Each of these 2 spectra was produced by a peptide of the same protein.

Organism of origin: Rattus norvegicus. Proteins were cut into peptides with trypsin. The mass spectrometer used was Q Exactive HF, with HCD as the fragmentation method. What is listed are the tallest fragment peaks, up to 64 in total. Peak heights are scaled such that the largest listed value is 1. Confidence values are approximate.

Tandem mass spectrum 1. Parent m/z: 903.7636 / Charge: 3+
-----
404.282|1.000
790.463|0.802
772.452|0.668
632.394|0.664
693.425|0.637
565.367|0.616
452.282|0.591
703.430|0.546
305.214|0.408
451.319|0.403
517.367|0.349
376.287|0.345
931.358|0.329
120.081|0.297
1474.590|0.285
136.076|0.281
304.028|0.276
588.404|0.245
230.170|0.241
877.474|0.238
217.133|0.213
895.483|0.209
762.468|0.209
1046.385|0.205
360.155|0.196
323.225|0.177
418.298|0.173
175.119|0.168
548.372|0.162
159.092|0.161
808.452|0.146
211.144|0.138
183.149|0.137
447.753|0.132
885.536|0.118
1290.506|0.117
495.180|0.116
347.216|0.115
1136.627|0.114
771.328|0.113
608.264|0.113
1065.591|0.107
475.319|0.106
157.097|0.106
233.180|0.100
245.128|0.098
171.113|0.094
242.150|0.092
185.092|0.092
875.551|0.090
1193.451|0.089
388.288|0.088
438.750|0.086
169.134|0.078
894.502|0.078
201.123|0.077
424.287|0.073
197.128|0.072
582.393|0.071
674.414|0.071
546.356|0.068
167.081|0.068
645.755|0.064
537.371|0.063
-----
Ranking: {"[TMTpro]-FLQN[Deamidated]SLGAVPSPFDC[Carbamidomethyl]YLC[Carbamidomethyl]C[Carbamidomethyl]R": 0.99}
Interpreted peaks:
- y1, 175.119
- y3, 495.180
- y4, 608.264
- y5, 771.328
- y6, 931.358
- y7, 1046.385
- y8, 1193.451
- y9, 1290.506
- y9++, 645.755
- y11, 1474.590
- b1, 452.282
- b2, 565.367
- b3, 693.425
- b4, 808.452
- b5, 895.483
- b7, 1065.591
- b8, 1136.627
- b5-H2O, 877.474
- a1, 424.287
- a2, 537.371
- LGA internal, 242.150
- PFD internal, 360.155
- immonium F, 120.081
- immonium Y, 136.076
- whole tag, 305.214

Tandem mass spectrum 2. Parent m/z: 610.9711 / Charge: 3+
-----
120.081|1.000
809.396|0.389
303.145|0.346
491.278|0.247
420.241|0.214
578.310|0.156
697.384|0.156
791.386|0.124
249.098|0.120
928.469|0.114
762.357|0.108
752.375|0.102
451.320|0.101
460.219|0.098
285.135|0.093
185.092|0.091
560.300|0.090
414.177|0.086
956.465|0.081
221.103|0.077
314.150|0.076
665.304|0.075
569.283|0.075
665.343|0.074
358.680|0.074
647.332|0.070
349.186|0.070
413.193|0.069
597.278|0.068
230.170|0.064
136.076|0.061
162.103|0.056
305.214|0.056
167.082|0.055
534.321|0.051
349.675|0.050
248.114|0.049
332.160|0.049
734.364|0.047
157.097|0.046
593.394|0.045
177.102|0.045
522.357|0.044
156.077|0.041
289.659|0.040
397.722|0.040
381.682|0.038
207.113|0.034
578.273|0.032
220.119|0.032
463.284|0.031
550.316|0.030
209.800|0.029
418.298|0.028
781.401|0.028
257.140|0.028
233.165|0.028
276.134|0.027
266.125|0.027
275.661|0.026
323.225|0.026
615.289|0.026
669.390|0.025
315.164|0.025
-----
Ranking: {"[TMTpro]-DASSSGFLPSFQHF": 0.99}
Interpreted peaks:
- y2, 303.145
- y4, 578.273
- y5, 665.304
- y6, 762.357
- y6++, 381.682
- b1, 420.241
- b2, 491.278
- b3, 578.310
- b4, 665.343
- b5, 752.375
- b6, 809.396
- b7, 956.465
- y2-H2O, 285.135
- y3-H2O, 413.193
- y3-NH3, 414.177
- b3-H2O, 560.300
- b4-H2O, 647.332
- b5-H2O, 734.364
- b6-H2O, 791.386
- a2, 463.284
- a3, 550.316
- a6, 781.401
- a7, 928.469
- PS-CO internal, 157.097
- PS-H2O internal, 167.082
- PS internal, 185.092
- QH internal, 266.125
- FQ internal, 276.134
- PSF-H2O internal, 314.150
- PSF internal, 332.160
- PSFQ internal, 460.219
- PSFQH internal, 597.278
- immonium F, 120.081
- whole tag, 305.214

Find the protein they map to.
Cystathionine gamma-lyase (Cth, P18757).

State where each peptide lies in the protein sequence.
DASSSGFLPSFQHF (4-17), FLQNSLGAVPSPFDCYLCCR (237-256).

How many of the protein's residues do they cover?
9% of the protein: 34 of 398 residues.